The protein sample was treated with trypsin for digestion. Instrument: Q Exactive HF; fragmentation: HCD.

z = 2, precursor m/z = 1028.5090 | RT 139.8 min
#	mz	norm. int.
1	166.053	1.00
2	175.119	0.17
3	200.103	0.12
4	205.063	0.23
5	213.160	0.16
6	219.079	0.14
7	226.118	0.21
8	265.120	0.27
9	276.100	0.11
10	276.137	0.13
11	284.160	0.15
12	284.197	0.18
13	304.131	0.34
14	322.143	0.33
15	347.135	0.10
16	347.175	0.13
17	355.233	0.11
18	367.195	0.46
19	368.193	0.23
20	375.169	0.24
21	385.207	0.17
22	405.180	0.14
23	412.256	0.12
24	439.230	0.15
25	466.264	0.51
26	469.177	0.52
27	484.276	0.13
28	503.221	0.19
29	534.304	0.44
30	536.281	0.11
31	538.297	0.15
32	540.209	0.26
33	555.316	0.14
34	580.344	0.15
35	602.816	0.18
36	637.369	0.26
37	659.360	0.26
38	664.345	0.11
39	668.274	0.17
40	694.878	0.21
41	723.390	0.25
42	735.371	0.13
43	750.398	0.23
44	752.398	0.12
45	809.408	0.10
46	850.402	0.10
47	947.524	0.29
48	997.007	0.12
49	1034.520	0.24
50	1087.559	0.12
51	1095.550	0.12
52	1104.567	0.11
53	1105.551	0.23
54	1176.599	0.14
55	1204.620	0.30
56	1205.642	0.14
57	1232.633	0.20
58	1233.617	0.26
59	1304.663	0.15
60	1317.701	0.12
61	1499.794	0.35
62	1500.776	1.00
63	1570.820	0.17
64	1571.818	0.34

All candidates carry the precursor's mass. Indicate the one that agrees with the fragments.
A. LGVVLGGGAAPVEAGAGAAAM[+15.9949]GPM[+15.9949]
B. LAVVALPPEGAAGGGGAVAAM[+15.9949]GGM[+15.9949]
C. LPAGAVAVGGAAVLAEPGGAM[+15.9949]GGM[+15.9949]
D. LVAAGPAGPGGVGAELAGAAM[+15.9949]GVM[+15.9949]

The answer is LVAAGPAGPGGVGAELAGAAM[+15.9949]GVM[+15.9949], option D.

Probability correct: 0.99
Peak identities:
y1	166.053
internal AAG	200.103
b2	213.160
internal AGP	226.118
y2	265.120
internal AM[+15.9949]G	276.100
b3	284.197
y3-H2O	304.131
y3	322.143
internal GAAM[+15.9949]	347.135
b4	355.233
internal PGGVG	368.193
internal AM[+15.9949]GV	375.169
internal AELA	385.207
y4-CH4SO	405.180
b5	412.256
internal PGGVGA	439.230
y4	469.177
y5	540.209
b7	580.344
b8	637.369
y7	668.274
b12	947.524
b15	1204.620
b16	1317.701